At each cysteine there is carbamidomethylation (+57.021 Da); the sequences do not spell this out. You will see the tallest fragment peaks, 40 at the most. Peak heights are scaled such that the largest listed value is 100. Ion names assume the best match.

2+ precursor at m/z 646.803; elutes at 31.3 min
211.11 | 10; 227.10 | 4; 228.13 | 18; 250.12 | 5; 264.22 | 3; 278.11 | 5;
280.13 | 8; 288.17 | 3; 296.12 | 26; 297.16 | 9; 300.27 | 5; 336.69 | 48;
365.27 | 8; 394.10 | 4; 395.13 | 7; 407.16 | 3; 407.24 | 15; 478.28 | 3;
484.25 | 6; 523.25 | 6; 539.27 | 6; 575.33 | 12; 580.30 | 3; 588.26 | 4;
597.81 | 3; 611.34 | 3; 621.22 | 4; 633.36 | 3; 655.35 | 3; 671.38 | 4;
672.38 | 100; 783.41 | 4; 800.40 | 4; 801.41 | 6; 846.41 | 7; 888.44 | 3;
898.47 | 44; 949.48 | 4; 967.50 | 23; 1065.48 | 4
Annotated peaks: 407.24 y(3) +PER(+6.02), 478.28 y(4) +A, 575.33 y(5) +P, 288.17 y(5)(2+), 672.38 y(6) +P, 336.69 y(6)(2+), 801.41 y(7) +E, 898.47 y(8) +P, 1065.48 y(9) +S(+79.97), 228.13 b(2) +VQ, 395.13 b(3) +S(+79.97), 621.22 b(5) +PE, 655.35 y(6)-NH3, 783.41 y(7)-H2O, 967.50 y(9)-H3PO4, 484.25 y(9)-H3PO4(2+), 588.26 y(10)-H2O(2+), 211.11 b(2)-NH3, 297.16 b(3)-H3PO4, 523.25 b(5)-H3PO4, 597.81 precursor-H3PO4(2+), 227.10 internal-PE, 394.10 internal-S(+79.97)PE
Possible identities:
1. VQS(+79.97)PEPPAPER(+6.02), probability 99%
Elemental formula: C46[13C]6H84N15O21P
Calculated mass: 1291.5905 Da
Intensity explained: 77%
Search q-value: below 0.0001
Protein match: Protein scribble homolog (SCRIB, Q14160)
Residues: 1473-1483
Observed mass: 1291.591 Da

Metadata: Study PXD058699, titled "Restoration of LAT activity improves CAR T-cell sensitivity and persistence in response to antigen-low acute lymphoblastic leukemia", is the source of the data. Derived from Homo sapiens. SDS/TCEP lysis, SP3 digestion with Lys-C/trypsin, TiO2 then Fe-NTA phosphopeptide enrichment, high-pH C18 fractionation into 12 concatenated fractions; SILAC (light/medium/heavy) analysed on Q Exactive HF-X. Sample conditions: strain: Jurkat (CD22BBz CAR clone) co-incubated with NALM6; material: cells; time: 15 min co-incubation; extract: phosphopeptides (TiO2 and Fe-NTA enrichment); fraction: high pH fraction 5. The digest was prepared with trypsin. Peptides were fragmented with HCD and the spectra were recorded on Q Exactive HF-X.